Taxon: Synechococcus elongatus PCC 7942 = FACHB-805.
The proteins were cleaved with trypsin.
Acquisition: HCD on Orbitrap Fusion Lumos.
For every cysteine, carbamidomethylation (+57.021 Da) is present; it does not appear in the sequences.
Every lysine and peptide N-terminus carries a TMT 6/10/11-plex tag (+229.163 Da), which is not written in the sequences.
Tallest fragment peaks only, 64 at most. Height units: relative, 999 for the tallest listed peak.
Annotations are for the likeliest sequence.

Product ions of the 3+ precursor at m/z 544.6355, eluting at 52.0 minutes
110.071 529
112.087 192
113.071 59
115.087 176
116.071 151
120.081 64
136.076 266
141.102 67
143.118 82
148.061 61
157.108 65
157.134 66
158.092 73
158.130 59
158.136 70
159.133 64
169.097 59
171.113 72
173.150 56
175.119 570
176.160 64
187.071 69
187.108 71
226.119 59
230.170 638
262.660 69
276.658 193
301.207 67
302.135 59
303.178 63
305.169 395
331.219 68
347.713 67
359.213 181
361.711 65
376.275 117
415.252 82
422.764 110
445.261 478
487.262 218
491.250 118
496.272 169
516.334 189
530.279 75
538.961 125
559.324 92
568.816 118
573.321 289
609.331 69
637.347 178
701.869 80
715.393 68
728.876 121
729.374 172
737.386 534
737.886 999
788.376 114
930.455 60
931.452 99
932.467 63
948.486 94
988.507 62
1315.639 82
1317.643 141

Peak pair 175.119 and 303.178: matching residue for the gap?
The observed gap, 128.059, agrees with the residue mass of glutamine (Q), 128.059.

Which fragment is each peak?
110.07: imm(H); 112.09: imm(R-NH3); 136.08: imm(Y); 157.11: y1-H2O; 158.09: y1-NH3; 175.12: y1; 230.17: whole tag; 303.18: y2; 331.22: a1; 359.21: b1; 422.76: y5²⁺; 487.26: y4; 496.27: b2; 538.96: prec-NH3³⁺; 568.82: y7²⁺; 573.32: b5²⁺; 637.35: y8²⁺; 788.38: b4

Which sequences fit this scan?
EHYEKPSQR
Conf.: high

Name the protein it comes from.
Small ribosomal subunit protein bS21 (rpsU, Q31MB5), residues 36 to 44.

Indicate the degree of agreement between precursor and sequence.
The error is +0.8 ppm, given a calculated m/z of 544.6350.

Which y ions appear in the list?
y1, y2, y4, y5, y7 and y8.

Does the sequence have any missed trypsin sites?
No missed sites.